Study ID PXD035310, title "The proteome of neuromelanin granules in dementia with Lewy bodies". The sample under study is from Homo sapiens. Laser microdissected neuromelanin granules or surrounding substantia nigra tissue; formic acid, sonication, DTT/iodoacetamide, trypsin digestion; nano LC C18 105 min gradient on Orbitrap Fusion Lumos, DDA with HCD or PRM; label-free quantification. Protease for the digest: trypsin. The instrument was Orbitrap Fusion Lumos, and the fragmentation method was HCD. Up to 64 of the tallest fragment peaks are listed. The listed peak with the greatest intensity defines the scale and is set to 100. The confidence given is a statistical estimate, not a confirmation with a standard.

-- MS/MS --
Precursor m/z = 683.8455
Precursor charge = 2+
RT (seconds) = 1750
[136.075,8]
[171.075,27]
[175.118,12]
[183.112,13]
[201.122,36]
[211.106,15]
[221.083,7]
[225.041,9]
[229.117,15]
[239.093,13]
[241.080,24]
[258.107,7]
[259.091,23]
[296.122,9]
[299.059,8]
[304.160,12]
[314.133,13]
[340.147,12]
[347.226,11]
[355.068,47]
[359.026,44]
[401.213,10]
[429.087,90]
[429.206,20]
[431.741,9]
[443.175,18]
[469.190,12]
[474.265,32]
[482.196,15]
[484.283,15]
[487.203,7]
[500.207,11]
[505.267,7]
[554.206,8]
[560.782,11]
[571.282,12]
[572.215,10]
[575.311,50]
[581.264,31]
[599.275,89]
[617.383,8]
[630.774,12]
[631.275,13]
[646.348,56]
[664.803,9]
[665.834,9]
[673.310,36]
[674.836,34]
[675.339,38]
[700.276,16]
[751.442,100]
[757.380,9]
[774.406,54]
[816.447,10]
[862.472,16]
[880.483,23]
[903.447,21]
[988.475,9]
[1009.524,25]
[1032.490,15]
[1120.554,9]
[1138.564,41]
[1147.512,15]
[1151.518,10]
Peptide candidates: {"EVEEEPGIHSLK": "99%"}
Modifications: none
Monoisotopic mass: 1365.6776 Da
Explained intensity: 31%
Protein: Hypoxia up-regulated protein 1 (HYOU1, Q9Y4L1)
Protein positions: 452-463
Protein's organism: Homo sapiens
Neutral mass: 1365.676 Da
Annotated peaks: y7 751.442, y10 1138.564, precursor-H2O^2+i 675.339, a2 201.122, precursor-H2O^2 674.836, y9 1009.524, y8 880.483, y8-H2O 862.472, b2-H2O 211.106, y4 484.283, b2 229.117, b4-H2O 469.190, b3-H2O 340.147, y10-H2O^2 560.782, y3 347.226, y10-H2O 1120.554, y8-H2O^2 431.741, b4 487.203, y9^2 505.267